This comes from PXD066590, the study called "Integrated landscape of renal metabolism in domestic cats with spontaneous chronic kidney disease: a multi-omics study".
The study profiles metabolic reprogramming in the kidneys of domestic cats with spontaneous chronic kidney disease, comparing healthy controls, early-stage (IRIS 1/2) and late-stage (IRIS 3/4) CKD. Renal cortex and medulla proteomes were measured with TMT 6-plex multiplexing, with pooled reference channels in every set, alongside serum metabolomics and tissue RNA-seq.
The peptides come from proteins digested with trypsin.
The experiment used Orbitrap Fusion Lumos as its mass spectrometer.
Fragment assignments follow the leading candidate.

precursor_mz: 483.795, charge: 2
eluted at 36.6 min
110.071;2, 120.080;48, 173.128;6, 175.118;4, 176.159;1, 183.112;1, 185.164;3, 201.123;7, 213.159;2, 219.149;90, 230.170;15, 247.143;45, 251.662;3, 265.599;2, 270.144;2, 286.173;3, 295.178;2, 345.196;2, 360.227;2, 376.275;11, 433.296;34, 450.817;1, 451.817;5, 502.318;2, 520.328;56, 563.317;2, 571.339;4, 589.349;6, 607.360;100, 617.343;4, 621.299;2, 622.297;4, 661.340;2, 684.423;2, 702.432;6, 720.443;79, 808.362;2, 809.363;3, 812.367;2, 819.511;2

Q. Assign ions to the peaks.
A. 376.275 (y1 +K(tmt)) | 433.296 (y2 +G) | 520.328 (y3 +S) | 607.360 (y4 +S) | 720.443 (y5 +L) | 819.511 (y6 +V) | 247.143 (b2 +FV) | 360.227 (b3 +L) | 502.318 (y3-H2O) | 589.349 (y4-H2O) | 295.178 (y4-H2O++) | 702.432 (y5-H2O) | 219.149 (a2) | 173.128 (int LS-CO) | 183.112 (int LS-H2O) | 185.164 (int VL-CO) | 201.123 (int LS) | 213.159 (int VL) | 120.080 (imm(F)) | 230.170 (whole tag)

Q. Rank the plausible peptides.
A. FVLSSGK(tmt), 0.99

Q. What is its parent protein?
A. Calreticulin (CALR, A0ABI8ARZ6), residues 49 to 55.